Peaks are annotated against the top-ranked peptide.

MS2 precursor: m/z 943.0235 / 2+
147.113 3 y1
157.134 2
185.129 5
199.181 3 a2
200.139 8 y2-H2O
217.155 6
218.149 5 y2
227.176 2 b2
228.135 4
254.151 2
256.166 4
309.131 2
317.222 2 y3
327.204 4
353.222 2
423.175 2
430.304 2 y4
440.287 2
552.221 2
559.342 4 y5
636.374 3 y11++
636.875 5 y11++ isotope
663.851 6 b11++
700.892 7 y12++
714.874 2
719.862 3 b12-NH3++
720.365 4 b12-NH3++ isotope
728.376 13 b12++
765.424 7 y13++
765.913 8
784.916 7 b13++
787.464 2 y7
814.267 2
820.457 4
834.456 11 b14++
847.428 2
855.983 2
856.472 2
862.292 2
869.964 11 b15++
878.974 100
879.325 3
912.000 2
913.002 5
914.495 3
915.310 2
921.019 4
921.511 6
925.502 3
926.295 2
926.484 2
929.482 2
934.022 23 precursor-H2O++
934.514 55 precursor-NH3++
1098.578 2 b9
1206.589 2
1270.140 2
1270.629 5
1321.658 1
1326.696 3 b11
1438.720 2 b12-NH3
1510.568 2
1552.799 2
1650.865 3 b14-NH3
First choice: LIEEETARRVEELVAK
Assignment confidence: near certain, 99%
Mods: none
Monoisotopic mass: 1884.0316 Da
Precursor mass error: +0.4 ppm
Intensity explained: 48%
Bonds covered: 10 of 15
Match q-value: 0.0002
Protein: Arginine and glutamate-rich protein 1 (Arglu1, Q3UL36)
Residues: 123-138

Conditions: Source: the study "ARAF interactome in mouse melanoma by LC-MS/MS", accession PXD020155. Species sampled: Mus musculus. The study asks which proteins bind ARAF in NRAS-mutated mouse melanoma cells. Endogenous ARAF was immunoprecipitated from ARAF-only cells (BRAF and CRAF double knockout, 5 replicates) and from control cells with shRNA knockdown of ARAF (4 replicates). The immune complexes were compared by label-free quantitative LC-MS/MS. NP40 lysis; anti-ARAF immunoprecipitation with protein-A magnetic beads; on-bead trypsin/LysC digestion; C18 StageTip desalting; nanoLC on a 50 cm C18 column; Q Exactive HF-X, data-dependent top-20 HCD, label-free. Experimental condition: strain: NRAS-mutated mouse melanoma cells; material: cultured melanoma cells; medium: HAM F-12 with 10% fetal bovine serum; extract: anti-ARAF immunoprecipitation, on-bead tryptic digest. The protease used was trypsin. Instrument: Q Exactive HF-X; fragmentation: HCD.